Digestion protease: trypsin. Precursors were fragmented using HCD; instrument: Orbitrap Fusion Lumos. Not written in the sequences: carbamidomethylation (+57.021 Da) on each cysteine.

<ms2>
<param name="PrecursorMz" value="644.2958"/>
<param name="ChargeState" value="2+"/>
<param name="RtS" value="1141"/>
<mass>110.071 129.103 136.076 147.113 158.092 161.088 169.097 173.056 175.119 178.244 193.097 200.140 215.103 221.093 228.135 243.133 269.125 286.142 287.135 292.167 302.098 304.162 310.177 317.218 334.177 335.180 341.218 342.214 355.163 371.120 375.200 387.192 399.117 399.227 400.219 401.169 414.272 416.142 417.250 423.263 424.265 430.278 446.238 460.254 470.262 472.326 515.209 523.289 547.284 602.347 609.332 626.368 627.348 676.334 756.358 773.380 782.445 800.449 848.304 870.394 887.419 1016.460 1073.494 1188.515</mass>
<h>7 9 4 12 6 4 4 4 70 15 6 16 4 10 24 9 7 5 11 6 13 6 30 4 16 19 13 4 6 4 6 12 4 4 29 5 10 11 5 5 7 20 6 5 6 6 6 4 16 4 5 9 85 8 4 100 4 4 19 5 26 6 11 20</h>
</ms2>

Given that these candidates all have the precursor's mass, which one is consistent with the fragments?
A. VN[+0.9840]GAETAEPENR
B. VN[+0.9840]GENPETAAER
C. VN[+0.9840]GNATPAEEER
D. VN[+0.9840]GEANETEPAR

B (VN[+0.9840]GENPETAAER).

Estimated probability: 99%
Peaks accounted for: 158.092 is y1-NH3 | 175.119 is y1 | 215.103 is b2 | 287.135 is y2-NH3 | 302.098 is internal N[+0.9840]GE | 304.162 is y2 | 375.200 is y3 | 387.192 is y7 2+ | 401.169 is b4 | 416.142 is internal N[+0.9840]GEN | 446.238 is y4 | 515.209 is b5 | 547.284 is y5 | 676.334 is y6 | 756.358 is y7-NH3 | 773.380 is y7 | 870.394 is y8-NH3 | 887.419 is y8 | 1016.460 is y9 | 1073.494 is y10 | 1188.515 is y11